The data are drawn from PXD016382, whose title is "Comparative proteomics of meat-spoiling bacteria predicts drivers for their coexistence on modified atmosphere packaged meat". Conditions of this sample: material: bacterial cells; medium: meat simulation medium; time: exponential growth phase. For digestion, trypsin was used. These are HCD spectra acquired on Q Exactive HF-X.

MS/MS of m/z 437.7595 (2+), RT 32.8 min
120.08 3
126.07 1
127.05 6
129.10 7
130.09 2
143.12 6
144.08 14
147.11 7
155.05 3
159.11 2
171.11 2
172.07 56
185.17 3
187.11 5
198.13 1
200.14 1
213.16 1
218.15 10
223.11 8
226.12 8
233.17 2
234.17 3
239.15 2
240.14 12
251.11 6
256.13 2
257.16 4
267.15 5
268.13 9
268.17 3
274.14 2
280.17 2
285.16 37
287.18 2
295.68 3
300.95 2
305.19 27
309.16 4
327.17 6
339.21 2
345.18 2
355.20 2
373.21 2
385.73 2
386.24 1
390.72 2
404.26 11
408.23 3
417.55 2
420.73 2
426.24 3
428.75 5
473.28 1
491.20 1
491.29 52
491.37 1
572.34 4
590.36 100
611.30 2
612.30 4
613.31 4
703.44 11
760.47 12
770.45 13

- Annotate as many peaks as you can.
  147.11 y1 +K; 218.15 y2 +A; 305.19 y3 +S; 404.26 y4 +V; 491.29 y5 +S; 590.36 y6 +V; 295.68 y6++; 703.44 y7 +I; 760.47 y8 +G; 172.07 b2 +NG; 285.16 b3 +I; 129.10 y1-H2O; 130.09 y1-NH3; 200.14 y2-H2O; 287.18 y3-H2O; 473.28 y5-H2O; 572.34 y6-H2O; 155.05 b2-NH3; 267.15 b3-H2O; 268.13 b3-NH3; 144.08 a2; 257.16 a3; 428.75 precursor-H2O++; 143.12 internal GI-CO; 159.11 internal VS-CO; 171.11 internal GI; 185.17 internal IV-CO; 187.11 internal VS; 213.16 internal IV; 256.13 internal SVS-H2O; 274.14 internal SVS; 345.18 internal SVSA; 373.21 internal VSVS

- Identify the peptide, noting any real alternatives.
  NGIVSVSAK (confidence 99%)

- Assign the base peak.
  The signal at m/z 590.36 is annotated y6: the last 6 residues (VSVSAK), charge 1+.

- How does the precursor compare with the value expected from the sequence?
  The calculated m/z is 437.7533, so the error is +14.2 ppm.